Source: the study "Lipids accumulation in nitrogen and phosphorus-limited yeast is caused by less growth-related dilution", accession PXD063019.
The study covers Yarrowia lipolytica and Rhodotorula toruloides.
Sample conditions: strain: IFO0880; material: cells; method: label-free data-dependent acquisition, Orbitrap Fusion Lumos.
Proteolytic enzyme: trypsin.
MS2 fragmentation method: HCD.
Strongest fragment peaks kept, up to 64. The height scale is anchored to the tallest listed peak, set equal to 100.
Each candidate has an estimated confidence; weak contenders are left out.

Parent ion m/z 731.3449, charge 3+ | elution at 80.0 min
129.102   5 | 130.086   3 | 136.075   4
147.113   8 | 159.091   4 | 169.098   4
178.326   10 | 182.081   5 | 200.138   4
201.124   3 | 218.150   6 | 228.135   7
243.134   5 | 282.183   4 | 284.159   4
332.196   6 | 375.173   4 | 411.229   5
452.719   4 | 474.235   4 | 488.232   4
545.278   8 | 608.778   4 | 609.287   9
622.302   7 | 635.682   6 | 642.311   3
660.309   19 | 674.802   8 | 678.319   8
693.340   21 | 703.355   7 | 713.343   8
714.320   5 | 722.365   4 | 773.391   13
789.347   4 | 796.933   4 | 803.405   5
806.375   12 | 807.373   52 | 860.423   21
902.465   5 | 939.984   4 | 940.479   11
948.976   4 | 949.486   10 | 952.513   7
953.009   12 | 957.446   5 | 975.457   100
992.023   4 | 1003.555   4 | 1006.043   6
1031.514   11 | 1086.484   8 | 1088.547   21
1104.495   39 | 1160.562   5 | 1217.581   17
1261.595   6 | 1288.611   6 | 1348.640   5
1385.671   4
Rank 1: KAEYWEPALEDSLDC(+125.05)VAK, very high, 99%
Molecular formula: C98H146N22O33S; Calculated mass: 2191.0143 Da; Error: -0.7 ppm; Share of listed intensity explained: 67%; Bonds covered: 13 of 17; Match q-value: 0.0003
Peak annotations:
y(1)-H2O	129.102
y(1)-NH3	130.086
immonium Y	136.075
y(1)	147.113
immonium W	159.091
int(PA)	169.098
b(2)	200.138
y(2)-NH3	201.124
y(2)	218.150
int(LE)	243.134
int(PAL)	282.183
int(EPAL)	411.229
b(7)++	452.719
b(4)-H2O	474.235
b(8)++	488.232
y(4)	545.278
b(10)++	609.287
y(5)	660.309
b(5)	678.319
y(12)++	693.340
y(6)	773.391
b(6)-H2O	789.347
b(6)	807.373
y(7)	860.423
b(8)-H2O	957.446
b(8)	975.457
y(9)-H2O	1086.484
b(9)	1088.547
y(9)	1104.495
b(10)	1217.581
y(11)	1288.611
y(12)	1385.671